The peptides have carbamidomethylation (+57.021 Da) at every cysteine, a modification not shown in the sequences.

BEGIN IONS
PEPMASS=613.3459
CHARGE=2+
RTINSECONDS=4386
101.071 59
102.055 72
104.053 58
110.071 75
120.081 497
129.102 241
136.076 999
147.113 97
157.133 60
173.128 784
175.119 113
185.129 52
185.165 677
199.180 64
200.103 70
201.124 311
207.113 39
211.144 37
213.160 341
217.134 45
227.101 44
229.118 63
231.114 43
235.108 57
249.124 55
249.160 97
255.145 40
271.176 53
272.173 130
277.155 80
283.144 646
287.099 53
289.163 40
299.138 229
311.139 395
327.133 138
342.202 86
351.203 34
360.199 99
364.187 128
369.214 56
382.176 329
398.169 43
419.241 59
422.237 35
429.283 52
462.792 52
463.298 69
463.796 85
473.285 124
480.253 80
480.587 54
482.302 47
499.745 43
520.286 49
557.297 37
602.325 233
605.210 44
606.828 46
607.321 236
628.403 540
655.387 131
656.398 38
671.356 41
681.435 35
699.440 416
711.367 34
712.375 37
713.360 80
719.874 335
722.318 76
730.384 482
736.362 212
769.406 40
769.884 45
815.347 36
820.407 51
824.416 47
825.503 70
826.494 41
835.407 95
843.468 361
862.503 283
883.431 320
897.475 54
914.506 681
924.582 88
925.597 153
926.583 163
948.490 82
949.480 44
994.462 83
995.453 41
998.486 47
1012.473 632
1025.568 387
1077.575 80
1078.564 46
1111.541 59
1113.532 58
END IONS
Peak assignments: 136.076 -> Y immonium | 173.128 -> a2 | 628.403 -> y6 | 699.440 -> y7 | 1025.568 -> y9 | 201.124 -> b2 | 862.503 -> y8 | 129.102 -> y1-H2O | 364.187 -> b3 | 147.113 -> y1 | 835.407 -> b8-H2O | 948.490 -> b9-H2O | 369.214 -> int(PGTL) | 398.169 -> int(YYA) | 681.435 -> y7-H2O
Best hit: SIYYAPGTLLK (0.99)
Formula: C59H92N12O16; Calculated mass: 1224.6754 Da; Precursor mass error: +1.5 ppm; Bond coverage: 5 of 10; Measured neutral mass: 1224.677 Da; Residues the ladder does not order: S1-I2, P6-L10
Likely co-fragmented peptide: FYALQELANR (2+, m/z 612.82): 175.119 -> y1 | 289.163 -> y2 | 311.139 -> b2 | 360.199 -> y3 | 382.176 -> b3 | 473.285 -> y4 | 602.325 -> y5 | 730.384 -> y6 | 843.468 -> y7 | 914.506 -> y8 | 1077.575 -> y9

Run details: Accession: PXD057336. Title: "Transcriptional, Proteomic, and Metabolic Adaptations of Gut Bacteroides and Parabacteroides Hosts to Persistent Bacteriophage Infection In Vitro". Digest: trypsin. Recorded with HCD fragmentation (instrument: Orbitrap Exploris 480).